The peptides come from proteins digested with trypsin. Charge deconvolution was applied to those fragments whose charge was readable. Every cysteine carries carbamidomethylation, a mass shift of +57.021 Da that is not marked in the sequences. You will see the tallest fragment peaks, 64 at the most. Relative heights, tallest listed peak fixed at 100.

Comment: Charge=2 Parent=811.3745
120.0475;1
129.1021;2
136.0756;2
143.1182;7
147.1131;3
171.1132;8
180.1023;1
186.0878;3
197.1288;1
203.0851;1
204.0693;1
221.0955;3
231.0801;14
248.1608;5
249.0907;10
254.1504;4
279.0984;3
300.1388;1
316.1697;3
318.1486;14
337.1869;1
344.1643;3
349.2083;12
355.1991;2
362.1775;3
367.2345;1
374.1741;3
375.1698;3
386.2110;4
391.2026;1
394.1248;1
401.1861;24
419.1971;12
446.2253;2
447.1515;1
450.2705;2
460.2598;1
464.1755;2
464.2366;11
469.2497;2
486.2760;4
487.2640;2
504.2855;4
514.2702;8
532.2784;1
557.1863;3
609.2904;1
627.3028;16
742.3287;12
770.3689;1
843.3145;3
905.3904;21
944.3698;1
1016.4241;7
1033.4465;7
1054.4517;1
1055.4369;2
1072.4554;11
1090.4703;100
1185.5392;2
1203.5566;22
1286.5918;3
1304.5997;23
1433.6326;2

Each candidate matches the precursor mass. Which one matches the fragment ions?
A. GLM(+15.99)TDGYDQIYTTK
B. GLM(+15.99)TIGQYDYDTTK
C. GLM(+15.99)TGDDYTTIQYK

The answer is B.

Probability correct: 99%
Peak assignments:
mz,ion
1090.4703,y_9
401.1861,b_4-H2O
1304.5997,y_11
1203.5566,y_10
905.3904,y_7
627.3028,y_5
318.1486,b_3
231.0801,int. M(+15.99)T-H2O
742.3287,y_6
419.1971,b_4
349.2083,y_3
1072.4554,y_9-H2O
464.2366,y_4
249.0907,int. M(+15.99)T
171.1132,b_2
514.2702,b_5-H2O
143.1182,a_2
1033.4465,y_8
1016.4241,y_8-NH3
248.1608,y_2
254.1504,b_3-CH4SO
504.2855,a_5
1286.5918,y_11-H2O
557.1863,int. YDYD
147.1131,y_1
186.0878,int. GQ
221.0955,int. M(+15.99)T-CO
344.1643,int. LM(+15.99)T-H2O
279.0984,int. YD
362.1775,int. LM(+15.99)T
136.0756,imm(Y)
1185.5392,y_10-H2O
464.1755,int. GQYD
446.2253,y_4-H2O
355.1991,b_4-CH4SO
1433.6326,y_12-H2O
129.1021,y_1-H2O
532.2784,b_5
391.2026,a_4
394.1248,int. DYD
300.1388,b_3-H2O
609.2904,y_5-H2O